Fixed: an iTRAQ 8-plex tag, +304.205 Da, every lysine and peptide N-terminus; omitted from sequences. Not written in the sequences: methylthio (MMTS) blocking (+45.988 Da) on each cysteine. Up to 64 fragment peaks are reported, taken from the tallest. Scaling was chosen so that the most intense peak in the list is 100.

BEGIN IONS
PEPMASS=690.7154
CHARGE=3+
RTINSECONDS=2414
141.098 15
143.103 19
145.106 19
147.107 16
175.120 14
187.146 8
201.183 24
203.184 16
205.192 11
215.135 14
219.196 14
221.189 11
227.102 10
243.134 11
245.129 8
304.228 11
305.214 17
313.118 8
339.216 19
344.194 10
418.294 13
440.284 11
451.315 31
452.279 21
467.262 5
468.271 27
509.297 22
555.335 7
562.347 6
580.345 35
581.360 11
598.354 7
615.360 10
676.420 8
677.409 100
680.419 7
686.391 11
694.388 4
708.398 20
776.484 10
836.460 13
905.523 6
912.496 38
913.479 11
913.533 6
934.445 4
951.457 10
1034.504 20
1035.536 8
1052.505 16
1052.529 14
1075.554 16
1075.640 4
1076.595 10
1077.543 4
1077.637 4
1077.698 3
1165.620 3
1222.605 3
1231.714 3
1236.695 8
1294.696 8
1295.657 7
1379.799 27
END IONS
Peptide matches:
* FGAQQDTIEVPEK: 0.99
Mods: only the fixed ones; Formula: C78[13C]14H148N22[15N]2O29; Precursor mass error: -0.5 ppm; Bonds covered: 10 of 12; Protein: DNA replication licensing factor MCM2 (MCM2, P49736); Protein positions: 851-863; Taxon: Homo sapiens
Identified fragments:
intact tag: 305.21
y3++: 339.22
y1+: 451.32
b1+: 452.28
b2+: 509.30
y2-H2O+: 562.35
b3+: 580.35
y3+: 677.41
b4+: 708.40
y4+: 776.48
b5+: 836.46
y5+: 905.52
b6-NH3+: 934.45
b7-H2O+: 1034.50
b7+: 1052.53
b8+: 1165.62

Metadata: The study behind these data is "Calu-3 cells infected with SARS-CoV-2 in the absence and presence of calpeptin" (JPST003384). The sample was taken from Homo sapiens. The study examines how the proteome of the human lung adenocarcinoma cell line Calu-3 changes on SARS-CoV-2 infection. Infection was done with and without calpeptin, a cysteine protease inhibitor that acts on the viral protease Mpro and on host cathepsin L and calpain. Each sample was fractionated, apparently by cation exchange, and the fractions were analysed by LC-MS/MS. Experimental condition: strain: Calu-3; material: cells. Proteins were subjected to digestion with trypsin. Mass spectrometer: TripleTOF 5600.